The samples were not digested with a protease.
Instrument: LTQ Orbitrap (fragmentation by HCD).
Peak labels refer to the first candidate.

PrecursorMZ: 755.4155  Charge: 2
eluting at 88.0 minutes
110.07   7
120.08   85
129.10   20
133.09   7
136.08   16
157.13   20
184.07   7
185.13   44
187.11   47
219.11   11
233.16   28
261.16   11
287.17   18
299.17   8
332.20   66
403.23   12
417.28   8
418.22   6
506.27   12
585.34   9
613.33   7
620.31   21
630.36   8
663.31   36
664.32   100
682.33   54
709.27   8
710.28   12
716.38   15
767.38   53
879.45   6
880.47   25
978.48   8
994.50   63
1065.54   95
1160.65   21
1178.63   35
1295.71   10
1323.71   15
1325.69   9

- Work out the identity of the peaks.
  y2 +PA 187.11
y4 +RY 506.27
y5 +N 620.31
y6 +F 767.38
y7 +L 880.47
y8 +N 994.50
y9 +A 1065.54
y10 +I 1178.63
y11 +F 1325.69
b2 +LA 185.13
b3 +F 332.20
b6 +IAN 630.36
b10 1160.65
b11 +Y 1323.71
b6-17 613.33
a2 157.13
internal AF 219.11
internal FI-28 233.16
internal FI 261.16
internal IAN 299.17
internal AFIA 403.23
internal FNR 418.22
immonium F 120.08
immonium Y 136.08

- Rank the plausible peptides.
  * LAFIANLFNRYPA (confident)

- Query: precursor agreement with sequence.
  Theory gives m/z 755.4143; the error is then +1.6 ppm.

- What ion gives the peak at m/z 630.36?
  At m/z 630.36 the ion is b6, which denotes the first 6 residues (LAFIAN), charge 1+.

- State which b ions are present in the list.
  b2, b3, b6, b10 and b11.

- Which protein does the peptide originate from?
  Plastin-2 (LCP1, P13796), residues 364 to 376.